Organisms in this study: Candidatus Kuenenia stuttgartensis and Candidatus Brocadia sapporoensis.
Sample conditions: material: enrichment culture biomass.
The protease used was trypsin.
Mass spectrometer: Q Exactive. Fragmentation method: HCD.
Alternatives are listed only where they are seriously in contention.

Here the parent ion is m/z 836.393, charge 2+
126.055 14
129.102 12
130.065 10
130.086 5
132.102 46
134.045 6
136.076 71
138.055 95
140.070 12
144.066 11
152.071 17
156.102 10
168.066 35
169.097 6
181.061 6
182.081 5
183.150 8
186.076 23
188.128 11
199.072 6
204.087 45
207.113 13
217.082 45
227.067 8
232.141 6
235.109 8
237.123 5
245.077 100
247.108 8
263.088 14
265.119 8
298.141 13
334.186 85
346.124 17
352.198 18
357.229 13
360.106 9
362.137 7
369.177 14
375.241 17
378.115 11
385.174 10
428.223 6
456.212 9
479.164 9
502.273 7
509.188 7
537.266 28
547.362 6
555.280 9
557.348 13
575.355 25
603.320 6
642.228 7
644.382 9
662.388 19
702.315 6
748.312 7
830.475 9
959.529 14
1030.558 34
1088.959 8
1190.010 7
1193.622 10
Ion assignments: y1+ 134.05; imm Y 136.08; y2-H2O+ 245.08; y2+ 263.09; int. PAE 298.14; int. TDE 346.12; b3-H2O+ 357.23; y3-H2O+ 360.11; int. PAEA 369.18; b3+ 375.24; y3+ 378.12; int. SPAE 385.17; y4+ 479.16; int. YTDE 509.19; a5+ 547.36; b5-H2O+ 557.35; b5+ 575.36; y5+ 642.23; b6-H2O+ 644.38; b6+ 662.39; b8+ 830.48; b9+ 959.53; b10+ 1030.56; b11+ 1193.62
Peptide call: KFVTVSPAEAYTDED
Probability correct: 0.99
Mods: none | Theoretical neutral mass: 1670.7675 Da | Intensity explained: 40% | Protein match: Big-1 domain-containing protein (BIY37_01210, A0A1V6M312) | Protein's organism: Candidatus Brocadia | Specificity: one end was not made by the enzyme | Residues the ladder does not order: K1-V3, T4-V5, P7-A8